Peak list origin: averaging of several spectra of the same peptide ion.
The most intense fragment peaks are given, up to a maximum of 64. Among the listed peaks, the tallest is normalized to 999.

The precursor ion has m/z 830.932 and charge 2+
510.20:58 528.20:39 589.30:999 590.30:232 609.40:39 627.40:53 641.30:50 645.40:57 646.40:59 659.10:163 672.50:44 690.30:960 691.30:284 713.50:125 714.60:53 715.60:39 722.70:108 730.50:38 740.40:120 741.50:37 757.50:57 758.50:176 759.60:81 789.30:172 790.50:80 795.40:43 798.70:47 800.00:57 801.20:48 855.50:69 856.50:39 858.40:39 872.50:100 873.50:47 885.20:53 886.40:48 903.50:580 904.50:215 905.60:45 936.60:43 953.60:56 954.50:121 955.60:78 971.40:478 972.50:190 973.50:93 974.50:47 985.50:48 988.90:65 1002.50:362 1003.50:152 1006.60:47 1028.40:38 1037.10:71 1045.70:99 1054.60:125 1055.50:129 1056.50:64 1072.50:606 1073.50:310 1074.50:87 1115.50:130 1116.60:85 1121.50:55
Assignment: MTAELLVNVTPSETR
Reliability: very high, 99%
Chemical formula: C70H121N19O25S
Theoretical neutral mass: 1659.8502 Da
Backbone bonds with an ion: 6 of 14
Organism: Escherichia coli
Order taken from the database: M1-L5, P11-R15
What each peak is:
528.20 → b5-H2O+
589.30 → y5+
590.30 → y5+ isotope
641.30 → b6-H2O+
659.10 → b6+
690.30 → y6+
691.30 → y6+ isotope
740.40 → b7-H2O+
741.50 → b7-H2O+ isotope
758.50 → b7+
759.60 → b7+ isotope
789.30 → y7+
855.50 → b8-NH3+
856.50 → b8-NH3+ isotope
872.50 → b8+
873.50 → b8+ isotope
903.50 → y8+
904.50 → y8+ isotope
953.60 → b9-H2O+
954.50 → b9-NH3+
955.60 → b9-NH3+ isotope
971.40 → b9+
972.50 → b9+ isotope
985.50 → y9-NH3+
1002.50 → y9+
1003.50 → y9+ isotope
1054.60 → b10-H2O+
1055.50 → b10-NH3+
1056.50 → b10-NH3+ isotope
1072.50 → b10+
1073.50 → b10+ isotope
1115.50 → y10+
1116.60 → y10+ isotope

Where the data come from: Taxon: Escherichia coli. These are CID spectra. Expect fragment mass errors of up to 0.5 m/z.